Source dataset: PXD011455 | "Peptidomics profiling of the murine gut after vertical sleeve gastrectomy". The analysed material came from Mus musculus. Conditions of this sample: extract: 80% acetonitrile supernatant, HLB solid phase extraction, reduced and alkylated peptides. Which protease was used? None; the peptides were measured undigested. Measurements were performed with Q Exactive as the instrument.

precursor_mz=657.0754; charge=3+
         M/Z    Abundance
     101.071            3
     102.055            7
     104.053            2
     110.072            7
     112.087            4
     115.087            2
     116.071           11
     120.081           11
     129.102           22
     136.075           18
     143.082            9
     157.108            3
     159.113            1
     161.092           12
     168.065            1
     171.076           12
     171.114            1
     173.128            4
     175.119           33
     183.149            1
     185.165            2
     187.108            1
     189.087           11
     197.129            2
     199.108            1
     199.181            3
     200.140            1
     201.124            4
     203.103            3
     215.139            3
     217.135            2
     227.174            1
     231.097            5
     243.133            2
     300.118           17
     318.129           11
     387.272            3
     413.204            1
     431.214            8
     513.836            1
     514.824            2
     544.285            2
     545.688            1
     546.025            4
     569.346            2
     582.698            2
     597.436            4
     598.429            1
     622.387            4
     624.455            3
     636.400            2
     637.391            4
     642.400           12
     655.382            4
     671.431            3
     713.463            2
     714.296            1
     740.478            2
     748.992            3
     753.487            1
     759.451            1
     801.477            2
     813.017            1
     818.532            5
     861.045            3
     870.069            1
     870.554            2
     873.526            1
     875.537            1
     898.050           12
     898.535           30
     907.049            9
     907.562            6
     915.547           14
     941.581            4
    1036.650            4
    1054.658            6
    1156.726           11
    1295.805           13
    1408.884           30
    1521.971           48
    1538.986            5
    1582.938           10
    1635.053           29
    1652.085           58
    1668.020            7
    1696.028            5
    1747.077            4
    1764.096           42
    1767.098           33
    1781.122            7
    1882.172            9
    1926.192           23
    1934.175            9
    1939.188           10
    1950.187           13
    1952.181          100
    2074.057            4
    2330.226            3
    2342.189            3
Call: STELLIRKLPFQRLVR (prob. 0.99)
Mods: none
Formula: C90H157N27O22
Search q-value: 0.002
Ions assigned: 101.071 = Imm-Q; 102.055 = Imm-E; 112.087 = Imm-R-NH3; 120.081 = Imm-F; 157.108 = y1-H2O; 161.092 = a2; 171.076 = b2-H2O; 175.119 = y1; 189.087 = b2; 199.181 = int. LL-CO; 203.103 = int. TE-CO; 215.139 = int. EL-CO; 227.174 = int. LL; 231.097 = int. TE; 243.133 = int. EL; 300.118 = b3-H2O; 318.129 = b3; 387.272 = y3; 413.204 = b4-H2O; 431.214 = b4; 514.824 = y8++; 671.431 = y5; 713.463 = y11++; 801.477 = y6-NH3; 898.050 = b15++; 898.535 = y7-NH3; 915.547 = y7; 941.581 = b8; 1036.650 = b9-H2O; 1054.658 = b9; 1156.726 = y9; 1295.805 = y10-NH3; 1408.884 = y11-NH3; 1521.971 = y12-NH3; 1538.986 = y12; 1582.938 = b13; 1635.053 = y13-NH3; 1652.085 = y13; 1668.020 = a14; 1696.028 = b14; 1764.096 = y14-NH3; 1781.122 = y14; 1882.172 = y15